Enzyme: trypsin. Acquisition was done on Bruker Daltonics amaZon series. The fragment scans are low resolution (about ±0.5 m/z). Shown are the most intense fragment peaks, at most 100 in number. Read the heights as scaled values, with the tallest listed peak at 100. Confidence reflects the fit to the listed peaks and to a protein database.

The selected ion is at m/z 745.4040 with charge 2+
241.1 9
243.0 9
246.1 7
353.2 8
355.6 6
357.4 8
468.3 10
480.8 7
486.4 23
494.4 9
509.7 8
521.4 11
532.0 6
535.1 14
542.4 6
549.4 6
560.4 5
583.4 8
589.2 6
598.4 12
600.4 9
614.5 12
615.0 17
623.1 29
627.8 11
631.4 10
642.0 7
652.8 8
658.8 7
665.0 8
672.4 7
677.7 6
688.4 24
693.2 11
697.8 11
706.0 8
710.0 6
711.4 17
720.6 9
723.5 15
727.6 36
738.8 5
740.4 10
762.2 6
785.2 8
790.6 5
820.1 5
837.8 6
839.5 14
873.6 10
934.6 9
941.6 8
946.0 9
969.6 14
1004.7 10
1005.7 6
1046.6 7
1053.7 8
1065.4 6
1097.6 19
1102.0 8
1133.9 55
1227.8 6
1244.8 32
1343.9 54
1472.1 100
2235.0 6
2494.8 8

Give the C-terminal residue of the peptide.
Lysine, K.

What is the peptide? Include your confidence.
#1 DKIENQQLQFVK (confidence 99%)

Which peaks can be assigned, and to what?
mz,ion
246.1,y2
357.4,b3
468.3,b4-H2O
486.4,b4
521.4,y4
549.4,b9(2+)
583.4,b5-NH3
600.4,b5
615.0,y10-H2O(2+)
623.1,b10(2+)
672.4,b11(2+)
688.4,y11(2+)
711.4,b6-NH3
839.5,b7-NH3
873.6,y7-NH3
941.6,a8
969.6,b8
1004.7,y8
1005.7,y8 M+1
1097.6,b9
1133.9,y9
1227.8,b10-NH3
1244.8,b10
1343.9,b11

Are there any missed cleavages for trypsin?
1, C-terminal to K2.

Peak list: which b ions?
b3, b4, b5, b8, b9, b10 and b11.

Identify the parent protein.
Ion-translocating oxidoreductase complex subunit G (rnfG2, A0A975B7E0), residues 31 to 42.

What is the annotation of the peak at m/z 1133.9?
For m/z 1133.9, the assignment is y9: the last 9 residues (ENQQLQFVK), charge 1+.